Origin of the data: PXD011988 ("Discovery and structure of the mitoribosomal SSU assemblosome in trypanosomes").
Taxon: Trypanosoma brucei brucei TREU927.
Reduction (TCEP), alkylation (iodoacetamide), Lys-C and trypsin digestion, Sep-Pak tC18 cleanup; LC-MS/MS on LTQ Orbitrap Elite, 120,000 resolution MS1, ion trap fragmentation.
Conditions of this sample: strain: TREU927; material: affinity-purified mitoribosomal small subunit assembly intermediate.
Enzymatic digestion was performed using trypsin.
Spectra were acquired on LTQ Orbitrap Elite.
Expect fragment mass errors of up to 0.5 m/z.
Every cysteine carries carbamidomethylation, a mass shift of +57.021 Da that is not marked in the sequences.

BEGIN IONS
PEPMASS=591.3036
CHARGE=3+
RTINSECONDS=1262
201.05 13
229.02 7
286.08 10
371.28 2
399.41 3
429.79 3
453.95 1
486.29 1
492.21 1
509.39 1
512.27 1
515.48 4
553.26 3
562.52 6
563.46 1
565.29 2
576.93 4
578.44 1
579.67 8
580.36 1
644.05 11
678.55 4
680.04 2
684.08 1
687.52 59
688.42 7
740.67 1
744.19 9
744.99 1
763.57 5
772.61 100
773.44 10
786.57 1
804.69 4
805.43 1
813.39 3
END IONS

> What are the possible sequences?
* DLGLSYTRPLHENEK (99%)

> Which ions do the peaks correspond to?
201.05 a2; 229.02 b2; 286.08 b3; 371.28 a4; 399.41 b4; 429.79 y10^3+; 515.48 y13^3+; 562.52 y9^2+; 644.05 y10^2+; 687.52 y11^2+; 744.19 y12^2+; 763.57 y13-H2O^2+; 772.61 y13^2+; 813.39 b14^2+

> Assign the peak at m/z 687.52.
At m/z 687.52: y11^2+, corresponding to the last 11 residues (SYTRPLHENEK), charge 2+.

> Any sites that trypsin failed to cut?
Missed sites: 0.

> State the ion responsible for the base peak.
At m/z 772.61: y13^2+, corresponding to the last 13 residues (GLSYTRPLHENEK), charge 2+.